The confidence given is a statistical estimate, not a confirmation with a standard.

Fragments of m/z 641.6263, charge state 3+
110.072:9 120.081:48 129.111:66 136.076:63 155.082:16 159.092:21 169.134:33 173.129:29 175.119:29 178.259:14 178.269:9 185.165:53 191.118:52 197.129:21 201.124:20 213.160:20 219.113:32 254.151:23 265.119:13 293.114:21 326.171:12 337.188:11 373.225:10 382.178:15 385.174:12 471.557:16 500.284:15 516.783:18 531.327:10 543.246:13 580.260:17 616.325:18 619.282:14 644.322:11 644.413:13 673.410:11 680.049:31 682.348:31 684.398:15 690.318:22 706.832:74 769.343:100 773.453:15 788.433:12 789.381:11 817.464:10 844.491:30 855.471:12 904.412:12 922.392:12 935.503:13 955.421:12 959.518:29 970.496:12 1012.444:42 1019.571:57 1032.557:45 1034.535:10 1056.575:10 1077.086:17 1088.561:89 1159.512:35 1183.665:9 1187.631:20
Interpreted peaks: 175.119: y1 +R, 543.246: y4 +HAC[Carbamidomethyl], 769.343: y6 +PE, 385.174: y6(2+), 955.421: y7 +W, 1012.444: y8 +G, 1159.512: y9 +F, 580.260: y9(2+), 706.832: y12(2+) +PGV, 219.113: b2 +AF, 382.178: b3 +Y, 191.118: a2, 254.151: internal-PGV, 644.322: internal-PGVFGW, 110.072: imm. H, 120.081: imm. F, 136.076: imm. Y, 159.092: imm. W
Candidate: AFYEPGVFGWPEHAC[Carbamidomethyl]R (99%)
Formula: C90H119N23O23S
Calculated monoisotopic mass: 1921.8570 Da
Error: +0.0 ppm
Explained intensity: 38%
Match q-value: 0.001
Source protein: Hypothetical conserved protein (RHE_CH02559, Q2K753)
Neutral mass: 1921.857 Da
Order not shown by the fragments: A1-F2, P5-V7, P11-E12, H13-C15

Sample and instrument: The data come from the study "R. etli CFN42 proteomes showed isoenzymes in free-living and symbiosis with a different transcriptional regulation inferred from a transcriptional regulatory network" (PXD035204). The sample material stems from Rhizobium etli CFN 42. Sample conditions: strain: CFN42; material: free-living cells; setting: free-living culture; time: 6 h growth; medium: minimal medium with ammonium chloride and succinate. The peptides come from proteins digested with trypsin. The peptide ions were fragmented by HCD; the mass spectrometer was LTQ.